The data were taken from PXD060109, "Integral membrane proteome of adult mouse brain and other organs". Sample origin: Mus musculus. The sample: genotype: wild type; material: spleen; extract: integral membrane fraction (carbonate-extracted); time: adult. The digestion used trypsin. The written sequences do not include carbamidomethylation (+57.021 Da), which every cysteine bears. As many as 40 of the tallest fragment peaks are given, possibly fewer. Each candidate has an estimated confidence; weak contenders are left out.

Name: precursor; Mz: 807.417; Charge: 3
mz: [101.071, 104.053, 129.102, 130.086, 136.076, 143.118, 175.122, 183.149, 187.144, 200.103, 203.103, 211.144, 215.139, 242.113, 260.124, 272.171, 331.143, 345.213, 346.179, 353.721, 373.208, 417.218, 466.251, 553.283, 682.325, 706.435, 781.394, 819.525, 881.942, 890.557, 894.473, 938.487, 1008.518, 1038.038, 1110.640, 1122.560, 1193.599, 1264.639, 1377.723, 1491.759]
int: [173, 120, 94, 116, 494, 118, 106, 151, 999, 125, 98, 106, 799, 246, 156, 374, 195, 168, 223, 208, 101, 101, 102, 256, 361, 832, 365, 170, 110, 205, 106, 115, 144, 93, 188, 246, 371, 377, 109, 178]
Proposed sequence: TLMAQIDGVNLAANNLVESGHPR
Assignment confidence: 0.99
Next best: none
PTMs: none | Chemical formula: C102H170N32O34S | Matched intensity: 63% | Bond coverage: 17 of 22 | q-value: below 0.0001 | From protein: Spectrin beta chain, erythrocytic (Sptb, P15508) | Position in protein: 891-913 | Measured neutral mass: 2419.229 Da | Stretches of unproven order: T1-L2, D7-V9, G20-H21, P22-R23
Peak annotations: 187.144 a2, 215.139 b2, 1264.639 y12, 272.171 y2, 1193.599 y11, 781.394 y7, 682.325 y6, 553.283 y5, 1122.560 y10, 346.179 b3, 331.143 internal MAQ, 1491.759 y14, 101.071 imm(Q), 1008.518 y9, 200.103 internal AQ, 104.053 imm(M), 938.487 y18++, 881.942 y17++, 1377.723 y13, 894.473 y8, 466.251 y4, 417.218 b4, 1038.038 y20++